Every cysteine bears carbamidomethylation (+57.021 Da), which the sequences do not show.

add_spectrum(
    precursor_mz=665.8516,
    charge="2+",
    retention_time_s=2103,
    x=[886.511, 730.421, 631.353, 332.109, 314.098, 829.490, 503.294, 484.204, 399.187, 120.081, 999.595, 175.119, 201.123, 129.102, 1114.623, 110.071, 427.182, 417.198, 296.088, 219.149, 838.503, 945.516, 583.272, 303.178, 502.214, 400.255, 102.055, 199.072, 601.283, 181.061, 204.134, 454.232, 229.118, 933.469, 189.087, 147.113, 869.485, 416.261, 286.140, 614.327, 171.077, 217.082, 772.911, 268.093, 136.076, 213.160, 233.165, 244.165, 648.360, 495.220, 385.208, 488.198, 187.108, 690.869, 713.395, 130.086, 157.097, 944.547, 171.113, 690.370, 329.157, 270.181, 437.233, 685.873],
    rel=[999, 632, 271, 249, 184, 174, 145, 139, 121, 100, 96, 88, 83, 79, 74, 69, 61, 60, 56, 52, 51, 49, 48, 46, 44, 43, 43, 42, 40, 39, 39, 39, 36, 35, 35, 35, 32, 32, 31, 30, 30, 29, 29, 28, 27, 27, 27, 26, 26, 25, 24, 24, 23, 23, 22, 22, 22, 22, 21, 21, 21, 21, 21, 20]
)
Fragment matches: [(175.119, "y1+"), (303.178, "y2+"), (416.261, "y3+"), (503.294, "y4+"), (631.353, "y5+"), (730.421, "y6+"), (829.490, "y7+"), (886.511, "y8+"), (999.595, "y9+"), (1114.623, "y10+"), (217.082, "b2+"), (332.109, "b3+"), (502.214, "b5+"), (601.283, "b6+"), (614.327, "y5-NH3+"), (713.395, "y6-NH3+"), (869.485, "y8-NH3+"), (199.072, "b2-H2O+"), (314.098, "b3-H2O+"), (427.182, "b4-H2O+"), (484.204, "b5-H2O+"), (583.272, "b6-H2O+"), (102.055, "a1+"), (189.087, "a2+"), (129.102, "int. GV-CO"), (157.097, "int. GV"), (171.113, "int. IG"), (201.123, "int. SL"), (229.118, "int. DI"), (270.181, "int. IGV"), (286.140, "int. DIG"), (385.208, "int. DIGV")]
Putative peptide: ESDIGVVQSLQR
Probability: 0.99
Mass error: -0.1 ppm
Intensity explained: 76%
Backbone bonds with an ion: 10 of 11
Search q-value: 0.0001
Protein's organism: Streptomyces albidoflavus
Order not fixed by the main ion series: E1-S2

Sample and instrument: Proteins were digested with trypsin. Precursors were fragmented using HCD; instrument: Orbitrap Exploris 480.